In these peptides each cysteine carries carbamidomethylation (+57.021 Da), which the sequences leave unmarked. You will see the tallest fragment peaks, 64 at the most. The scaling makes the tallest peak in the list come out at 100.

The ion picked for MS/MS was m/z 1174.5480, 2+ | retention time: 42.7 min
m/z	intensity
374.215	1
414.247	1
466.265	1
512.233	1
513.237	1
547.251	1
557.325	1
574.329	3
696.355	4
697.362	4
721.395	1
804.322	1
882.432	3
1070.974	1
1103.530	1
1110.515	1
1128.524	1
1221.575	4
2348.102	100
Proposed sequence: LPDADLAWASSPCQDFSLAGAR
How sure: 0.90
PTMs: only the fixed ones | Monoisotopic mass: 2347.0903 Da | Intensity explained: 88% | Bonds covered: 7 of 21 | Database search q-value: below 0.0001 | From protein: DNA (cytosine-5-)-methyltransferase (CCNA_03741, A0A0H3CFS9) | Protein's organism: Caulobacter vibrioides | Order taken from the database: L1-D5, L6-A7, A9-S11, P12-D15, S17-L18, A19-R22
Fragment assignments: 374.215 = y4, 574.329 = y6, 721.395 = y7, 1221.575 = y11, 512.233 = b5, 696.355 = b7, 882.432 = b8, 2348.102 = parent

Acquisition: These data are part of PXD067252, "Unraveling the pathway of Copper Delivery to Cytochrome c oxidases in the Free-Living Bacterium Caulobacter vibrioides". The biological material was derived from Caulobacter vibrioides NA1000. Conditions of this sample: strain: NA1000; material: whole cells. Peptides were produced with trypsin as the protease. Instrument = timsTOF Pro.